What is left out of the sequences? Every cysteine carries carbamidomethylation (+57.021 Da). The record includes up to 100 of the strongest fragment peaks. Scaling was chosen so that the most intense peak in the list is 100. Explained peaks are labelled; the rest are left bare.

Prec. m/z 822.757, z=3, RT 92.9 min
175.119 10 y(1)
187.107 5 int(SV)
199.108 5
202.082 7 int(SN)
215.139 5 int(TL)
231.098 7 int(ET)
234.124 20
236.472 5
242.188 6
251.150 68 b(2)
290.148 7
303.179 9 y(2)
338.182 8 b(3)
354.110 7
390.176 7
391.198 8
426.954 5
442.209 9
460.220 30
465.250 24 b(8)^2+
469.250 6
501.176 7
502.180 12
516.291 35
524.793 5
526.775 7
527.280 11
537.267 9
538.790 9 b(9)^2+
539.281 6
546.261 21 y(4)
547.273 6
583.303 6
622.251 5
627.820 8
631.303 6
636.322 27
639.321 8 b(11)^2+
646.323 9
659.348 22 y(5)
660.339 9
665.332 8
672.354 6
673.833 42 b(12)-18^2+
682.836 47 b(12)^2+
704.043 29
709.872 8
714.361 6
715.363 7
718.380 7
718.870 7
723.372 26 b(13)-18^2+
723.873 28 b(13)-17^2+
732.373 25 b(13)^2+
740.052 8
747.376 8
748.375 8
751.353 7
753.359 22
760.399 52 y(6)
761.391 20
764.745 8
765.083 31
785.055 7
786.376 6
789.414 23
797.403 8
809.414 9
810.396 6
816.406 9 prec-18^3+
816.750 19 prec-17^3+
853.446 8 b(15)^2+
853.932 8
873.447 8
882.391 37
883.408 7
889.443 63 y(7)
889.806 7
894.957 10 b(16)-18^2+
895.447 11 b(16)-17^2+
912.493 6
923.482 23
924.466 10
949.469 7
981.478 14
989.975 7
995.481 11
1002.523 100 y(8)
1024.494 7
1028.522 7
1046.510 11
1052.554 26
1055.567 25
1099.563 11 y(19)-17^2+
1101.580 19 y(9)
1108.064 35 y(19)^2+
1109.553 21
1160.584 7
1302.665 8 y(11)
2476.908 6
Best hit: IHSINLHNFSNSVLETLNEQR isolated at M+1, probability 90%
Molecular formula: C106H169N33O35
Matched intensity: 48%
Bonds covered: 14 of 20
Neutral mass: 2465.249 Da (M+1 peak)
Residues the ladder does not order: I1-H2, I4-N8, N18-E19

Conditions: The sample was taken from Homo sapiens. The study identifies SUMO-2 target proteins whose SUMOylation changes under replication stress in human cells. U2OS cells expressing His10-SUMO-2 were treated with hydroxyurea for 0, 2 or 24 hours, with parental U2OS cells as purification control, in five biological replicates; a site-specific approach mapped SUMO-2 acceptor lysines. Recorded for this sample: strain: U2OS; treatment: untreated; time: 0 h; extract: His10-SUMO-2 conjugate purification (denaturing). Proteins were cut into peptides with trypsin. Method used for fragmentation: HCD.